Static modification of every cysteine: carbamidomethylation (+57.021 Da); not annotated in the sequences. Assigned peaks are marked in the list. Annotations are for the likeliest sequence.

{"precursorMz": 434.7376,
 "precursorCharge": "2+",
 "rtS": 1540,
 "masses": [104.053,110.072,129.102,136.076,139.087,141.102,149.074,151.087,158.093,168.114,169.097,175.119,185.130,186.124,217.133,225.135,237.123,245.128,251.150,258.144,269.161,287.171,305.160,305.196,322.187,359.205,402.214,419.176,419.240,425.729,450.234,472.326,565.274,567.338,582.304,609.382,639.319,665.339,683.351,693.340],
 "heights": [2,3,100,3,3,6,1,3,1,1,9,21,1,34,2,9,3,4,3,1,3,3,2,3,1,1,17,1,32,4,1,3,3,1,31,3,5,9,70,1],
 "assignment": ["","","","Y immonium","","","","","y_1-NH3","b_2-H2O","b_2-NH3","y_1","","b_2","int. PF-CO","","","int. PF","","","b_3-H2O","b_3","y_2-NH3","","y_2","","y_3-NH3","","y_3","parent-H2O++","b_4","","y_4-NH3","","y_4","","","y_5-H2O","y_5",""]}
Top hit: GKTYPFR
Estimated probability: 0.99
Alternatives: nothing close
Mods: none | Formula: C41H61N11O10 | Monoisotopic mass: 867.4603 Da | Mass error: +0.4 ppm | Share of listed intensity explained: 62% | Cleavages seen: 5 of 6 | Protein match: Amine oxidase [flavin-containing] A (MAOA, P21397) | Protein's organism: Homo sapiens | Measured neutral mass: 867.461 Da

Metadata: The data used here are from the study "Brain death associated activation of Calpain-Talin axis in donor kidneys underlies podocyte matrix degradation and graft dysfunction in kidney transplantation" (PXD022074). Sample from Homo sapiens. Experimental condition: run type: fraction series; material: kidney cortex biopsy, pooled; fraction: gel slice 12. For digestion, trypsin was used. Run on Q Exactive HF.